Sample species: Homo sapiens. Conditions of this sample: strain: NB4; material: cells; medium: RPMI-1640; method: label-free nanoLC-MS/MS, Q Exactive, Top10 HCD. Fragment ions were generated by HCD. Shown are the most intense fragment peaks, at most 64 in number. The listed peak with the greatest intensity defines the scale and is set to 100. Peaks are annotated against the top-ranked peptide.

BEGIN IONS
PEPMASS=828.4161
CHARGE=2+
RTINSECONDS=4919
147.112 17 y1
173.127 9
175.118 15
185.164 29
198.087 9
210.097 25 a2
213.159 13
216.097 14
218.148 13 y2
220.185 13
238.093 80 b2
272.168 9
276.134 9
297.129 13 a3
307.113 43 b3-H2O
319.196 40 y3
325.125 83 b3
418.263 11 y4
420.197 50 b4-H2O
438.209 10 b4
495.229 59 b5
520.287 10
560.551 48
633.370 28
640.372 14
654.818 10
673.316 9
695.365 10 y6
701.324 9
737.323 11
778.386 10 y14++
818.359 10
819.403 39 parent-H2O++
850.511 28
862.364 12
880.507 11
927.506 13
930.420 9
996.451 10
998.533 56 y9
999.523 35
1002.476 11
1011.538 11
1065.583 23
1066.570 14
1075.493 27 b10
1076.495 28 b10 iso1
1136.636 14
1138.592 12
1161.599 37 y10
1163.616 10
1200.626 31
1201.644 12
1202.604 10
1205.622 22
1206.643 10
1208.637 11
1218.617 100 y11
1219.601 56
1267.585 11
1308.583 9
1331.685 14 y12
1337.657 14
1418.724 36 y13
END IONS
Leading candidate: [+43.0058]-GHSLGYGFVNYVTAK
Chance of being right: 99%
Modifications: carbamylation on the N-terminus
Monoisotopic mass: 1654.8104 Da
Precursor mass error: +4.4 ppm
Backbone bonds with an ion: 12 of 14
Taxon: Homo sapiens
Residues the ladder does not order: G7-V9